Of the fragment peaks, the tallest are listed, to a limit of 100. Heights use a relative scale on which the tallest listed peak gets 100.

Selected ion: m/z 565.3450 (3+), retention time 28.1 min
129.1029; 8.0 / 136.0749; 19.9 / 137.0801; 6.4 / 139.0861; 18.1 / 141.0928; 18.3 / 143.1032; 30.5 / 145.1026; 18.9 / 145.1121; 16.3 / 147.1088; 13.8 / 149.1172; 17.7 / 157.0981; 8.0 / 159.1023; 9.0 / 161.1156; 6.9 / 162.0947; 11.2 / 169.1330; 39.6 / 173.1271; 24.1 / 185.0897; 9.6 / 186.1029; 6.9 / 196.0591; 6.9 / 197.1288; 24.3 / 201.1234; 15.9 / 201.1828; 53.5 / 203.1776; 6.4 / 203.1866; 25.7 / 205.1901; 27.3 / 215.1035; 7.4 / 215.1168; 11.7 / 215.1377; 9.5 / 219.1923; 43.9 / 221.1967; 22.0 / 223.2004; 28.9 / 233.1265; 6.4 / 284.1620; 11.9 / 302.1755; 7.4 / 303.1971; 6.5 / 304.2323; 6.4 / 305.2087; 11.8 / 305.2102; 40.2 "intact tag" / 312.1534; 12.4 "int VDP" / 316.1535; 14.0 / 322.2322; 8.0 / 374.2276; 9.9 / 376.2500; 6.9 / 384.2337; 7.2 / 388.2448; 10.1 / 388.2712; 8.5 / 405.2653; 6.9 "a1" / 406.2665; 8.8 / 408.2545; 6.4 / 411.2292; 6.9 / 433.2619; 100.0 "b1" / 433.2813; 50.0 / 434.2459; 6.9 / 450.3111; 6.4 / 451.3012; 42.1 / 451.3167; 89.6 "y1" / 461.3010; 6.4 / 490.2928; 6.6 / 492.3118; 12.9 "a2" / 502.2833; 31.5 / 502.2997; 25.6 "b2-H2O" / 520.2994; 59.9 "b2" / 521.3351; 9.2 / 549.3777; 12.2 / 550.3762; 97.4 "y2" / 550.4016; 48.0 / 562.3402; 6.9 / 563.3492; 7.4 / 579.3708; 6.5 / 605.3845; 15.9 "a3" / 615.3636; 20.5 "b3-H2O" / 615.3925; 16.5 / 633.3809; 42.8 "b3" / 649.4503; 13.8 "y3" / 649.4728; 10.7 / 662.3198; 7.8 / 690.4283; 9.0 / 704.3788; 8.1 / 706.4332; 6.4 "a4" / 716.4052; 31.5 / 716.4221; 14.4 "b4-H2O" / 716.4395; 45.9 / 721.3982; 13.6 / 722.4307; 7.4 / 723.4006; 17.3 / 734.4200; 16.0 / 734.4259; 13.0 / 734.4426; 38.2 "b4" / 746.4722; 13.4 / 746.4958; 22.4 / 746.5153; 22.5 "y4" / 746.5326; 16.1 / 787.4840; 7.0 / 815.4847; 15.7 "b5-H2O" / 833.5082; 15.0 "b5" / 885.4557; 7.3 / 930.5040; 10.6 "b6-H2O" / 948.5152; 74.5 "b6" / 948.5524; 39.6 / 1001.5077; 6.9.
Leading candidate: [+304.2054]-QSLTVDPVVK[+304.2054], probability 99%
Modified residues: an iTRAQ 8-plex tag on the N-terminus and an iTRAQ 8-plex tag on K10
Formula: C62[13C]14H132N18[15N]2O22
Monoisotopic mass: 1693.0235 Da
Mass error: -6.1 ppm
Share of listed intensity explained: 37%
Organism: Felis catus
Precursor neutral mass: 1693.013 Da
Order taken from the database: none

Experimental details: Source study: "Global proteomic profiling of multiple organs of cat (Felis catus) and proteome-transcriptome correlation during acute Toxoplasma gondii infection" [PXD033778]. organism=Felis catus. Sample conditions: time: 7 days post-infection. Peptides were produced with trypsin as the protease. Instrument: TripleTOF 5600.